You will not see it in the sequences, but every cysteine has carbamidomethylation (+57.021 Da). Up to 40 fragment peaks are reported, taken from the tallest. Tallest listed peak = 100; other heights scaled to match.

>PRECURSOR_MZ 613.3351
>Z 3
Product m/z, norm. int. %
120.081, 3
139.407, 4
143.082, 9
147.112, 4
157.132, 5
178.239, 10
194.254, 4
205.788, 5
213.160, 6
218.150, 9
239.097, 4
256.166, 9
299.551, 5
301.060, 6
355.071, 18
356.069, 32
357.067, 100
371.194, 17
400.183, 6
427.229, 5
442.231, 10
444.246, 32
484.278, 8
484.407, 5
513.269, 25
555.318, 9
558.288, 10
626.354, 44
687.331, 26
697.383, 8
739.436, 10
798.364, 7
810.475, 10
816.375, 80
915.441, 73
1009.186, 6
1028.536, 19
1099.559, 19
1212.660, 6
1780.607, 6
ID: AAIADAIIALVEENPEAK
Probability: 0.99
Theoretical neutral mass: 1836.9833 Da
Cleavages seen: 14 of 17
Interpreted peaks: y1 at 147.112 | y2 at 218.150 | y4 at 444.246 | y5 at 558.288 | y6 at 687.331 | y7 at 816.375 | y8 at 915.441 | y9 at 1028.536 | y10 at 1099.559 | y11 at 1212.660 | b2 at 143.082 | b3 at 256.166 | b5 at 442.231 | b6 at 513.269 | b7 at 626.354 | b8 at 739.436 | b9 at 810.475 | y7-H2O at 798.364 | y7-NH3++ at 400.183 | internal LV at 213.160 | internal AIAD at 371.194

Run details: Species in the dataset: Spodoptera frugiperda and Trichoplusia ni. Sample conditions: strain: High Five; material: cells; extract: tryptic peptides, high pH reversed-phase prefractionated; method: MaxQuant Andromeda peak list, HCD FTMS. The peptides result from digestion with trypsin. The peak lists were processed by MaxQuant, which moves fragments of known charge to their 1+ m/z.